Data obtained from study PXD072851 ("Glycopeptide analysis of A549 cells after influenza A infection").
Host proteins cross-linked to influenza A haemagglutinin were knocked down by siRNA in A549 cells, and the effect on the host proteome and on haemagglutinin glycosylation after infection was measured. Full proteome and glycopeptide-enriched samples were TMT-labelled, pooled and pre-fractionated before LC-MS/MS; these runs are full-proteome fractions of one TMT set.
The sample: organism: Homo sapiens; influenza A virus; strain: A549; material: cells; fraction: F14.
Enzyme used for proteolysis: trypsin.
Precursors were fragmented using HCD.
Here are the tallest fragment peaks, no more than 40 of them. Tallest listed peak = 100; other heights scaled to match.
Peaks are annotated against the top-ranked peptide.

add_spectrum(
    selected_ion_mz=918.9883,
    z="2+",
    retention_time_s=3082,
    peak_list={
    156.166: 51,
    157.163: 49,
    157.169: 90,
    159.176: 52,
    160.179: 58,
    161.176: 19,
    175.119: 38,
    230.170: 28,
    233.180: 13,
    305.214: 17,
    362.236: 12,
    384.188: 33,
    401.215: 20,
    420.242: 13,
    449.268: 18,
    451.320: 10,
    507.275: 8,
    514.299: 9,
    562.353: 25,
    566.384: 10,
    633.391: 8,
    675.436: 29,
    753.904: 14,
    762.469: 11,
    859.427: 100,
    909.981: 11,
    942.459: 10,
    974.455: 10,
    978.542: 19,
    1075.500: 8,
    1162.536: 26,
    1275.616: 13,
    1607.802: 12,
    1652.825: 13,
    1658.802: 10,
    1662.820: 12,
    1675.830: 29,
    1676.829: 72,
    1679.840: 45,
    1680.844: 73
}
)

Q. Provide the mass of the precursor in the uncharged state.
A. Taking the proton mass 1.00728 off the m/z and then multiplying by 2 gives 1835.962 Da.

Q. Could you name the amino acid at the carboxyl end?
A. That is arginine (R).

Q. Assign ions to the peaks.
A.
175.119 y1 +R
401.215 y3 +PE
514.299 y4 +L
859.427 y8
974.455 y9 +D
1075.500 y10 +T
1162.536 y11 +S
1275.616 y12 +I
362.236 b1 +(tmtpro)-G
449.268 b2 +S
562.353 b3 +L
675.436 b4 +I
762.469 b5 +S
978.542 b7 +TD
384.188 y3-NH3
909.981 p-H2O++
305.214 intact tag

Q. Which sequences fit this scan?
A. (tmtpro)-GSLISTDSGNSLPER
Probability correct: 0.99
Lower-ranked matches: n/a

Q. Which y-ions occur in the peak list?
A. y1, y3, y4, y8, y9, y10, y11 and y12.